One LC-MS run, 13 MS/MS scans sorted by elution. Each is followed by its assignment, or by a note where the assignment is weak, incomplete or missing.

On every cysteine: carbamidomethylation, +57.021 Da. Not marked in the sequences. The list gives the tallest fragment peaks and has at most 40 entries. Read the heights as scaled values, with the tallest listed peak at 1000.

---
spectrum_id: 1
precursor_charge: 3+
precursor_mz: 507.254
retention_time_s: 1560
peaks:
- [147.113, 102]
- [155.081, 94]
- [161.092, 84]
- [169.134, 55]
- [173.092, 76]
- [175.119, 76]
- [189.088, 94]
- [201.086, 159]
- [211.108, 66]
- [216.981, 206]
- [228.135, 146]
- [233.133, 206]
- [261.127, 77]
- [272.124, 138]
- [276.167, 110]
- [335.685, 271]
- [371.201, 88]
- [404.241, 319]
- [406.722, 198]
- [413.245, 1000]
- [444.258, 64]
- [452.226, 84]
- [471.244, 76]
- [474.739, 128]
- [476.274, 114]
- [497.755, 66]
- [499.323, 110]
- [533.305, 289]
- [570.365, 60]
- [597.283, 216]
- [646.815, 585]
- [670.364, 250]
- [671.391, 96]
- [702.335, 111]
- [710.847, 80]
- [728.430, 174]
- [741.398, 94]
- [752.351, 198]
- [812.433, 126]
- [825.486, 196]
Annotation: 175.119: y1+, 276.167: y2+, 597.283: y9++, 646.815: y10++, 710.847: y11++, 228.135: b2+, 702.335: y11-NH3++, 211.108: b2-NH3+
Best candidate: VQVYQEPDRETR
How sure: probable
Cleavages seen: 5 of 11
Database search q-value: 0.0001

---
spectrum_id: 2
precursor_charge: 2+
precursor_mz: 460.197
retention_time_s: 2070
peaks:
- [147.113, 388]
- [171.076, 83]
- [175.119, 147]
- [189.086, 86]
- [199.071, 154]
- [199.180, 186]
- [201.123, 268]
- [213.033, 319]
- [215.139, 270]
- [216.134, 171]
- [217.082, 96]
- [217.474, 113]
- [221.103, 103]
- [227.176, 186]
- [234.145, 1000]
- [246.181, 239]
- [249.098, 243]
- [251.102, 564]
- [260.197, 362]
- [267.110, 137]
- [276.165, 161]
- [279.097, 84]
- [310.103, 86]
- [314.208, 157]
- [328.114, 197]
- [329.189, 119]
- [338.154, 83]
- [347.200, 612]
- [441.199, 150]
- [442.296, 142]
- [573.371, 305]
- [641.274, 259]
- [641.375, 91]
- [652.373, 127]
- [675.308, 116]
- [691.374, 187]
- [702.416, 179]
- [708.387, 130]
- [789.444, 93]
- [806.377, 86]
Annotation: 147.113: y1+, 279.097: b2+, 251.102: a2+
Best candidate: DYAEMYK
How sure: favoured

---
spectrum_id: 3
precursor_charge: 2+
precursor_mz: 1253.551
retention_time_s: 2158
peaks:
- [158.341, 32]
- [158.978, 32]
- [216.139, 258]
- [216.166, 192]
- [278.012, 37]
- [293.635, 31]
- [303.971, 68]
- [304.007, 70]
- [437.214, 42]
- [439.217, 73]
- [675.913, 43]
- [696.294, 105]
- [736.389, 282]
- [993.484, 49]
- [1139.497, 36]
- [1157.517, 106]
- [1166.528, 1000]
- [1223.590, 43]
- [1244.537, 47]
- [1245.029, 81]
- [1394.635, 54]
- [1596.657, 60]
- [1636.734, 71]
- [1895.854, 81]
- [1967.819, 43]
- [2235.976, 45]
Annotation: 439.217: y3+, 736.389: y6+, 993.484: y8+, 1223.590: y10+, 1394.635: y12+, 1636.734: y15+, 1895.854: y18+, 1166.528: y23++, 1157.517: y23-H2O++, 1244.537: precursor-H2O++, 1245.029: precursor-NH3++, 437.214: int. PPGNA
Best candidate: SSPPGNAGSDGNAGNTEEQPSLYEK
How sure: probable
Cleavages seen: 8 of 24
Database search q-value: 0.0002

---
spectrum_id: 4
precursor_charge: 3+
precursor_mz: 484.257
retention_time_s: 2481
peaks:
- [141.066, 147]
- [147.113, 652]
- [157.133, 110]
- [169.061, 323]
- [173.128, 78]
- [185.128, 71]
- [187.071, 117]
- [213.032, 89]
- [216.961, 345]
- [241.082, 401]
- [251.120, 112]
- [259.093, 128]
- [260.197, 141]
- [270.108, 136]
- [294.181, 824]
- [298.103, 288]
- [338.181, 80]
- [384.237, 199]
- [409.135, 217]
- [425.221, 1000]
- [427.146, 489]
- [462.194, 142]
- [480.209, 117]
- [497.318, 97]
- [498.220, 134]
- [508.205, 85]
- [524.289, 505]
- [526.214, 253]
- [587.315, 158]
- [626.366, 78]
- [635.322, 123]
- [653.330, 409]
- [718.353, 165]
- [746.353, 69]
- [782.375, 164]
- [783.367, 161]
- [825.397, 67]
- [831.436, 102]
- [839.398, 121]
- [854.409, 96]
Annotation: 147.113: y1+, 825.397: y7+, 384.237: b3+, 497.318: b4+, 626.366: b5+
Best candidate: RQVLEGEEISYK
How sure: probable
Cleavages seen: 4 of 11
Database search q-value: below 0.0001

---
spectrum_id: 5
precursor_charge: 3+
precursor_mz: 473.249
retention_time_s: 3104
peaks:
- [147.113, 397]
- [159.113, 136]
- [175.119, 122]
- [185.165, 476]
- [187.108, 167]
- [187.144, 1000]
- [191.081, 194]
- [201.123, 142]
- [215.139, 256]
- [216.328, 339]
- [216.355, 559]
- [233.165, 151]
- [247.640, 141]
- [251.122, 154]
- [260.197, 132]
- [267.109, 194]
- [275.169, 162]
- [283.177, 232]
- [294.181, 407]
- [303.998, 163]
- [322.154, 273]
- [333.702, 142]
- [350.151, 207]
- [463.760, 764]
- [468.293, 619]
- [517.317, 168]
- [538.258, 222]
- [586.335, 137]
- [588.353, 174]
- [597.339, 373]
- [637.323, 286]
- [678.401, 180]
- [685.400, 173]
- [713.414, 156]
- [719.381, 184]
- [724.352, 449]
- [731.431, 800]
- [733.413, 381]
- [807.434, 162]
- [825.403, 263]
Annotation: 147.113: y1+, 294.181: y2+, 637.323: y5+, 724.352: y6+, 825.403: y7+, 247.640: b4++
Best candidate: HKLDVTSVEDFK
How sure: secure
Cleavages seen: 6 of 11
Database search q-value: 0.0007

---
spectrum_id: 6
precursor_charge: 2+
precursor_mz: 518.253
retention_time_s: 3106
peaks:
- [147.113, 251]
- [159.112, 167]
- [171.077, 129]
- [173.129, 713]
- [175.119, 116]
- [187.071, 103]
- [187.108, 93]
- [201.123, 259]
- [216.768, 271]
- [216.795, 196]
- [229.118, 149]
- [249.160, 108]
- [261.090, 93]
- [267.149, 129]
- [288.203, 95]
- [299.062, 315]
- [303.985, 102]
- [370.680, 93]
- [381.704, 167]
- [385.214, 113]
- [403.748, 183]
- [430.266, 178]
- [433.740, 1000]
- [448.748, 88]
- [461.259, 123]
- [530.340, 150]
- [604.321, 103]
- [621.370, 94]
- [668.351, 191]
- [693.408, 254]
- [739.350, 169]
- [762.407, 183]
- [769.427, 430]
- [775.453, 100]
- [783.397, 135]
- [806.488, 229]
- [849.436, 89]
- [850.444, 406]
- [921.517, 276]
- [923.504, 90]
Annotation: 147.113: y1+, 762.407: y6+, 381.704: y6++, 849.436: y7+, 187.071: b2+
Best candidate: GESPEEIFK
How sure: probable
Cleavages seen: 3 of 8
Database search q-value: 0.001

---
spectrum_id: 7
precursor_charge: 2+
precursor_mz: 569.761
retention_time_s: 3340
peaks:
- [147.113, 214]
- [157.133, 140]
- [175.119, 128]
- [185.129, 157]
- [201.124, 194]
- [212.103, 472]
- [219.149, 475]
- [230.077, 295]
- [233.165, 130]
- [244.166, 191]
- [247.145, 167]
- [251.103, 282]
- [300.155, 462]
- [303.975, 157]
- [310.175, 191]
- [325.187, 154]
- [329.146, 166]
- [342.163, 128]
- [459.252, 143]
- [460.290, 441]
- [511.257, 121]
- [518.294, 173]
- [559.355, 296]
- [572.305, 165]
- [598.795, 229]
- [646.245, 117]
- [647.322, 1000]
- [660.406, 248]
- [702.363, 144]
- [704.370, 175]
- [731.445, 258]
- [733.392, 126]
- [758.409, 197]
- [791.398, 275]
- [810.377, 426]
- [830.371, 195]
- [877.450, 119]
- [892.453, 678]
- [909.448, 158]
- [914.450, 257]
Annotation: 147.113: y1+, 810.377: y6+, 909.448: y7+, 230.077: b2+, 329.146: b3+
Best candidate: NDVSWNFEK
How sure: probable
Cleavages seen: 3 of 8
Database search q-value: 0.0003
Further peaks fit a co-eluting peptide: YSHEEIAM[Oxidation]ATVTALR (3+, m/z 569.95): 175.119: y1+, 251.103: b2+, 460.290: y4+, 559.355: y5+, 646.245: b5+, 660.406: y6+, 731.445: y7+, 830.371: b7+

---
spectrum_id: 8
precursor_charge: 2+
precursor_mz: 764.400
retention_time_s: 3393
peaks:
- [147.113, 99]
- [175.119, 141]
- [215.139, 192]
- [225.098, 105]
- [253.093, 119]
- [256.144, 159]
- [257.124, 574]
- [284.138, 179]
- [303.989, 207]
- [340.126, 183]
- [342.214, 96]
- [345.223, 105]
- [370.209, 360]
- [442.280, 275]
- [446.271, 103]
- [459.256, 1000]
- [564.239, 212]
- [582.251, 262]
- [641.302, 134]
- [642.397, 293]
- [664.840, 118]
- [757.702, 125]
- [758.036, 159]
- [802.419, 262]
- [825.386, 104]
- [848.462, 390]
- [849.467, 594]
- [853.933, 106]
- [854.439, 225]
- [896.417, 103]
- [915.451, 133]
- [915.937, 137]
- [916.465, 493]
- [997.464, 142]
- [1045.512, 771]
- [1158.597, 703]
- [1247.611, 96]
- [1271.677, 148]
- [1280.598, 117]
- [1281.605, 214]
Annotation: 175.119: y1+, 345.223: y3+, 446.271: y4+, 642.397: y6+, 802.419: y7+, 916.465: y8+, 1045.512: y9+, 1158.597: y10+, 1271.677: y11+, 257.124: b3+, 370.209: b4+, 342.214: a4+
Best candidate: GAQIIENCPVTGIR
How sure: secure
Cleavages seen: 9 of 13
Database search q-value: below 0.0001

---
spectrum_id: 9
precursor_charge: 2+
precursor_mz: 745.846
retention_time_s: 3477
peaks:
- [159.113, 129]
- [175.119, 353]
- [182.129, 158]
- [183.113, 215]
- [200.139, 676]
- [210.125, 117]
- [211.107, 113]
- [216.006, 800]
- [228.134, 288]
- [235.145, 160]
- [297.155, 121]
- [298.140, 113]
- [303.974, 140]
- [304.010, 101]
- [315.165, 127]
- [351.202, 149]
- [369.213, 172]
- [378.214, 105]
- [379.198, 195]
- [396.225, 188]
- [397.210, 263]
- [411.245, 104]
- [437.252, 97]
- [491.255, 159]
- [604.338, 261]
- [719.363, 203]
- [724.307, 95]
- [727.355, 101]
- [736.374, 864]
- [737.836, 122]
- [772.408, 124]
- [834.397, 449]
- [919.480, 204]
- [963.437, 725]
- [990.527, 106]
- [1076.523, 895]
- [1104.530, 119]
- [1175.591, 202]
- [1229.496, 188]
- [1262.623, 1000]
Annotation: 175.119: y1+, 411.245: y3+, 772.408: y6+, 919.480: y7+, 990.527: y8+
Best candidate: CPENAFFVDHVR
How sure: probable
Cleavages seen: 5 of 11
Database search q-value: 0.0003
Further peaks fit a co-eluting peptide: QVSVLEDDLSQTR (2+, m/z 745.38): 228.134: b2+, 315.165: b3+, 491.255: y4+, 604.338: y5+, 834.397: y7+, 963.437: y8+, 1076.523: y9+, 1175.591: y10+, 1262.623: y11+

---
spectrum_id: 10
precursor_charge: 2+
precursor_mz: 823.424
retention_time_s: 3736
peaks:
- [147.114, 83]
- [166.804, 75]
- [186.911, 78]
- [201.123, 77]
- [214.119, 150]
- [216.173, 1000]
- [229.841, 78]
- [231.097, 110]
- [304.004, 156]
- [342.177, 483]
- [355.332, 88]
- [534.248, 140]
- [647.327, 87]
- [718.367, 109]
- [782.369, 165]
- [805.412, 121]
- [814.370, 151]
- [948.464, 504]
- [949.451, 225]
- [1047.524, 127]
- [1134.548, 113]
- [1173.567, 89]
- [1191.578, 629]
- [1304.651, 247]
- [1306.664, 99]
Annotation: 534.248: y4+, 647.327: y5+, 718.367: y6+, 948.464: y8+, 1047.524: y9+, 1134.548: y10+, 1191.578: y11+, 1304.651: y12+, 214.119: b2+, 342.177: b3+, 1173.567: y11-H2O+, 201.123: int. VT, 231.097: int. TE
Best candidate: VNQIGSVTEAIQACR
How sure: secure
Cleavages seen: 9 of 14
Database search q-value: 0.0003

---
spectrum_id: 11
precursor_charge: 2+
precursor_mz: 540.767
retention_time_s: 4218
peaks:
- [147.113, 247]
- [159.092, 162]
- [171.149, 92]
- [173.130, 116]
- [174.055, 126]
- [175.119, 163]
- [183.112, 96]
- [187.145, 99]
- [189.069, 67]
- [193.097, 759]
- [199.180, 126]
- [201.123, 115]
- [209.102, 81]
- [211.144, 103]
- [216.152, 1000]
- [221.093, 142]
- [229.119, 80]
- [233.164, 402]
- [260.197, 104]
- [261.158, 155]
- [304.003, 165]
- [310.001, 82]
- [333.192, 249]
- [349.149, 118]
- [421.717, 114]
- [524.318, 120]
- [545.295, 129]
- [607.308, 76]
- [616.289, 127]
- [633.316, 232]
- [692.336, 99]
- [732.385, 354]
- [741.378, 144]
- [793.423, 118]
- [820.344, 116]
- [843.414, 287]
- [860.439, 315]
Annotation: 147.113: y1+, 333.192: y2+, 633.316: y4+, 732.385: y5+, 860.439: y6+, 221.093: b2+, 349.149: b3+, 616.289: y4-NH3+, 843.414: y6-NH3+, 193.097: a2+, 159.092: imm. W
Best candidate: GYQVNWWK
How sure: secure
Cleavages seen: 5 of 7
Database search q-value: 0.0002

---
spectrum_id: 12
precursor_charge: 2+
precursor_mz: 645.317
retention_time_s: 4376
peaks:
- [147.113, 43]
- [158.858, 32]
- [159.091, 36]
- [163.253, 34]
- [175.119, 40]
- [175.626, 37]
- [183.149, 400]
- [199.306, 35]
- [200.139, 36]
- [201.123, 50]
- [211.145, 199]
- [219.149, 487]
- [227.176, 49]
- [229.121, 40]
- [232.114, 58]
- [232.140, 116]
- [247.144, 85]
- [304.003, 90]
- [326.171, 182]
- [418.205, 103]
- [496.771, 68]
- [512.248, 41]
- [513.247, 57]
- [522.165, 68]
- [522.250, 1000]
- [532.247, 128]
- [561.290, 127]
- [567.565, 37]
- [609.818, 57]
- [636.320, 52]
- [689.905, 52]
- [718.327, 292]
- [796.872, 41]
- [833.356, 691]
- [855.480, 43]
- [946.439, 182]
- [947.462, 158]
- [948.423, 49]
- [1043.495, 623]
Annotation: 175.119: y1+, 232.140: y2+, 418.205: y4+, 532.247: y5+, 718.327: y6+, 833.356: y7+, 946.439: y8+, 1043.495: y9+, 522.250: y9++, 247.144: b2+, 513.247: y9-H2O++, 219.149: a2+, 636.320: precursor-H2O++, 183.149: int. PL-CO, 211.145: int. PL, 326.171: int. PLD, 512.248: int. PLDW, 159.091: imm. W
Best candidate: FVPLDWNGEGR
How sure: secure
Cleavages seen: 8 of 10
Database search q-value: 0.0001

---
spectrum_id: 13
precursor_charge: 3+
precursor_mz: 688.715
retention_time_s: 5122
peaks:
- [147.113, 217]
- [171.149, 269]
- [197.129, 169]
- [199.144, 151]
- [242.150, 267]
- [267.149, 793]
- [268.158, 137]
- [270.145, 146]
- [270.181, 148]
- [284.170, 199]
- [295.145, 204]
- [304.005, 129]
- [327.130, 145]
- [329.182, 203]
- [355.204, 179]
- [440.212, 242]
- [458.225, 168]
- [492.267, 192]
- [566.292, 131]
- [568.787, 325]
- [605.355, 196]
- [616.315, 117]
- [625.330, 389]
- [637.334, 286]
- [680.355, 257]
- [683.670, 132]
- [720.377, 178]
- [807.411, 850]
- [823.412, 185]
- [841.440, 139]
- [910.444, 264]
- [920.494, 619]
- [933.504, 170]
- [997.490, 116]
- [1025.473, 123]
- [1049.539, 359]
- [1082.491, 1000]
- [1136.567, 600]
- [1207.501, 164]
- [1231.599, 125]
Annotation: 147.113: y1+, 841.440: y15++, 933.504: y17++, 199.144: b2+, 270.181: b3+, 171.149: a2+
Best candidate: VVALSELSVHNENLLLEGK
How sure: uncertain

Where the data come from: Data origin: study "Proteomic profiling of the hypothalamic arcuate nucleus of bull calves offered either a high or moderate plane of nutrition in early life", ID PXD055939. This one is from Bos taurus. The study asks how a high versus moderate plane of nutrition from 2 to 12 weeks of age affects the proteome of the hypothalamic arcuate nucleus in dairy bull calves, in the context of earlier reproductive development. Arcuate nucleus tissue was collected at 12 weeks of age from calves in both diet groups and analysed by label-free proteomics, alongside miRNA and mRNA sequencing. Tissue homogenised with beads, protein extracted and digested with the PreOmics iST kit; peptides in 3% acetonitrile/0.1% formic acid analysed by label-free nanoLC-MS/MS on an M-Class UPLC coupled to a Q Exactive HF-X; MaxQuant/Andromeda search. Conditions of this sample: material: hypothalamic arcuate nucleus. Proteins were cut into peptides with trypsin. Fragmented by HCD.